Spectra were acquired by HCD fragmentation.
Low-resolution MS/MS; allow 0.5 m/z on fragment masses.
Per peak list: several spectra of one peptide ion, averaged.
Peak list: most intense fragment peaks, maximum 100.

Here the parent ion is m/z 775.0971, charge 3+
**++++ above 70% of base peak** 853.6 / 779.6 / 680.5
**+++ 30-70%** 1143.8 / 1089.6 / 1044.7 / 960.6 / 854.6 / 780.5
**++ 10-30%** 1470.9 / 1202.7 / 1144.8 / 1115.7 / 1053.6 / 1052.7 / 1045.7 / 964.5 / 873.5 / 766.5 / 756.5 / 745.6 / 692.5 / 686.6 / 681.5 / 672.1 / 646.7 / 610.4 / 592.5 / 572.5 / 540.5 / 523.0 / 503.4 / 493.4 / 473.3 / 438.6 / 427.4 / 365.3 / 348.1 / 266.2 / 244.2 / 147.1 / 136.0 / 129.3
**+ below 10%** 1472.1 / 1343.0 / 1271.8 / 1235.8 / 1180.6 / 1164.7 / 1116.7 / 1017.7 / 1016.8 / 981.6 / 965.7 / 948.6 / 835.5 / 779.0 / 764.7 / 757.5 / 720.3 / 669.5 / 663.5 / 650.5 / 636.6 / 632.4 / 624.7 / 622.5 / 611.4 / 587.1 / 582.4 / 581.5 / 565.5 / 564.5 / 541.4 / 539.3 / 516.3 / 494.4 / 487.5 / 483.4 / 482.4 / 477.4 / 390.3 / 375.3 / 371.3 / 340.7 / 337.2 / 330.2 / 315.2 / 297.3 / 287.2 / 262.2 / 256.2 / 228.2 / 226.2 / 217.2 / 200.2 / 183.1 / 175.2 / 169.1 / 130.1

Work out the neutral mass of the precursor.
It comes to 2322.269 Da, via (m/z − 1.00728) × 3.

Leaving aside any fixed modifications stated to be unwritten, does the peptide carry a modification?
No.

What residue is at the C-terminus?
Lysine (K).

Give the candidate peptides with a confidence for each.
RVPLVDVPPAVQAQPSEGPAAPK
Confidence: 99%

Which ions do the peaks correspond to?
147.1,y1
226.2,y2-H2O
228.2,a2
244.2,y2
256.2,b2
297.3,y3-H2O
315.2,y3
427.4,y9++
483.4,y5
487.5,b9++
523.0,b10++
540.5,y6
541.4,y6 isotope
572.5,b11++
636.6,b12++
669.5,y7
672.1,b13++
680.5,b6
681.5,b6 isotope
756.5,y8
779.6,b7
780.5,b7 isotope
835.5,y9-H2O
853.6,y9
854.6,y9 isotope
960.6,b19-H2O++
964.5,y10-NH3
965.7,y10-NH3 isotope
981.6,y10
1016.8,a10
1044.7,b10
1045.7,b10 isotope
1052.7,y11
1053.6,y11 isotope
1143.8,b11
1144.8,b11 isotope
1180.6,y12
1271.8,b12
1343.0,b13
1470.9,b14
1472.1,b14 isotope

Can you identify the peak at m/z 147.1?
That peak, m/z 147.1, is y1: the last residue (K), charge 1+.

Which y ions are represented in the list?
y1, y2, y3, y5, y6, y7, y8, y9, y10, y11 and y12.

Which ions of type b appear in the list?
b2, b6, b7, b9, b10, b11, b12, b13 and b14.